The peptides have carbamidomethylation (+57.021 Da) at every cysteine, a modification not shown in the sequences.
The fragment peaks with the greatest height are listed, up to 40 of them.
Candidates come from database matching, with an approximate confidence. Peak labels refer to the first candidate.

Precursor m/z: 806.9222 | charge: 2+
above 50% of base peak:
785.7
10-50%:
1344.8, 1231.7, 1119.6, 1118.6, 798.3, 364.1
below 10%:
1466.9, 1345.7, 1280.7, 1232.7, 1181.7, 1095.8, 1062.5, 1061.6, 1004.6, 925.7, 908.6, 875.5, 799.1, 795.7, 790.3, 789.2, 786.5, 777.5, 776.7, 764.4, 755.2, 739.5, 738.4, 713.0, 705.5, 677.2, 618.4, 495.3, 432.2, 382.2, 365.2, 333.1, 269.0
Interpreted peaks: 269.0 is b2 | 333.1 is y3 | 364.1 is b3-H2O | 382.2 is b3 | 432.2 is y4 | 495.3 is b4 | 618.4 is y6 | 705.5 is y7 | 738.4 is b7 | 875.5 is y9 | 908.6 is b9 | 1004.6 is y10 | 1061.6 is y11 | 1062.5 is y11 isotope | 1118.6 is y12 | 1119.6 is y12 isotope | 1181.7 is b12 | 1231.7 is y13 | 1232.7 is y13 isotope | 1280.7 is b13 | 1344.8 is y14 | 1345.7 is y14 isotope | 1466.9 is b15
Top hit: HMLIGGEGLSSVVADK, confident, 99%
Formula: C69H117N19O23S; Precursor mass error: +0.5 ppm; Matched intensity: 43%; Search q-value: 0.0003; Protein: Surfactin synthase subunit 1 (srfAA, P27206); Position in protein: 719-734; Residues whose order the peaks leave open: H1-M2, G8-L9, S11-V12, A14-D15

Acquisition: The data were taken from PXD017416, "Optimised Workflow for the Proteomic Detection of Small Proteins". Sample source (organism): Bacillus subtilis subsp. subtilis str. 168. Conditions of this sample: strain: 168 trp+; material: cells; extract: Lys-C digest; method: LTQ Orbitrap Elite, CID. Tandem mass spectra were obtained by CID. Expect fragment mass errors of up to 0.5 m/z.